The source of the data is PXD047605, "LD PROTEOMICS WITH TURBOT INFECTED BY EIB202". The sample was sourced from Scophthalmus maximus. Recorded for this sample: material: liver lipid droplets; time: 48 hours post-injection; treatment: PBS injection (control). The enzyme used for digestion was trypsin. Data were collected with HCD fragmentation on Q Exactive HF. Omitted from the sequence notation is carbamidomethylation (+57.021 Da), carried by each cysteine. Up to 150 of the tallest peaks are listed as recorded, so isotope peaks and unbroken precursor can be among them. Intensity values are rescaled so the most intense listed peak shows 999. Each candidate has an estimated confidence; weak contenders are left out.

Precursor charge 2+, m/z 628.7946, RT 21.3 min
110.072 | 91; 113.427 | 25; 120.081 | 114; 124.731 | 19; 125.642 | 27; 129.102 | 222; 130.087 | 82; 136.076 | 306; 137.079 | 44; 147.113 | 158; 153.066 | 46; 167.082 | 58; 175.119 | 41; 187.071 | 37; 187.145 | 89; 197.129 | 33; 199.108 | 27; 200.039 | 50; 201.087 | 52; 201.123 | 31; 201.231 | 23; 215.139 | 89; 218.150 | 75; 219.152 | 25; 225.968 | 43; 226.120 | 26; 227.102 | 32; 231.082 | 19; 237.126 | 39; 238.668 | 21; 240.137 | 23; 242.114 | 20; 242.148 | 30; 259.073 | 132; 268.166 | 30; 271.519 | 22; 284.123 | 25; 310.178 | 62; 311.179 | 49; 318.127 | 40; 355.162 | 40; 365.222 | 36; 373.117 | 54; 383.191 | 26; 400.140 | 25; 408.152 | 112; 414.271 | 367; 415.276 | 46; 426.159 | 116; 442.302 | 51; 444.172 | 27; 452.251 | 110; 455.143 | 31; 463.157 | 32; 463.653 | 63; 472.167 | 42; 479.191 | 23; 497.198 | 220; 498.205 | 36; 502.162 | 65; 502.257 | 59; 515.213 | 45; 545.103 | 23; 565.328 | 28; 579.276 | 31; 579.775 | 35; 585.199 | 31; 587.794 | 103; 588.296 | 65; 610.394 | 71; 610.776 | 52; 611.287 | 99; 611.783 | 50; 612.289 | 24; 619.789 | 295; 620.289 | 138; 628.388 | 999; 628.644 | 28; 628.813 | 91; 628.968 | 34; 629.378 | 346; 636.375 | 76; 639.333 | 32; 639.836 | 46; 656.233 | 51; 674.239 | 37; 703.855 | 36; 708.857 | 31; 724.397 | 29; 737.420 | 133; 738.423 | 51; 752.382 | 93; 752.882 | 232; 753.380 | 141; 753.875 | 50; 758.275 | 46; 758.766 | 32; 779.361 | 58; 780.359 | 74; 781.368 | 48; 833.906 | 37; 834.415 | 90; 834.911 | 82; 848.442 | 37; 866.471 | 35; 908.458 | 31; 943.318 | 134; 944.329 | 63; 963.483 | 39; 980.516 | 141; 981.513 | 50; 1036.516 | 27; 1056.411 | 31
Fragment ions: 147.113 y1 +K | 218.150 y2 +A | 365.222 y3 +F | 452.251 y4 +S | 565.328 y5 +I | 636.375 y6 +A | 737.420 y7 +T | 866.471 y8 +E | 980.516 y9 +N | 129.102 y1-H2O | 130.087 y1-NH3 | 201.123 y2-NH3 | 310.178 y6-NH3^2+ | 848.442 y8-H2O | 963.483 y9-NH3 | 259.073 b2-H2O | 373.117 b3-H2O | 502.162 b4-H2O | 674.239 b6-H2O | 619.789 parent-H2O^2+ | 120.081 imm. F | 219.152 y2 M+1 | 620.289 parent-H2O^2+ M+1 | 738.423 y7 M+1 | 981.513 y9 M+1
Sequences that fit:
1) [Acetyl]-SM[Oxidation]NETAISFAK - 0.99
Modifications: acetylation on the N-terminus and oxidation on M2
Formula: C53H85N13O20S
Theoretical neutral mass: 1255.5755 Da
Matched intensity: 26%
Backbone bonds with an ion: 9 of 10
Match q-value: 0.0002
Species: Scophthalmus maximus
Precursor neutral mass: 1255.575 Da
Residues whose order the peaks leave open: S1-M2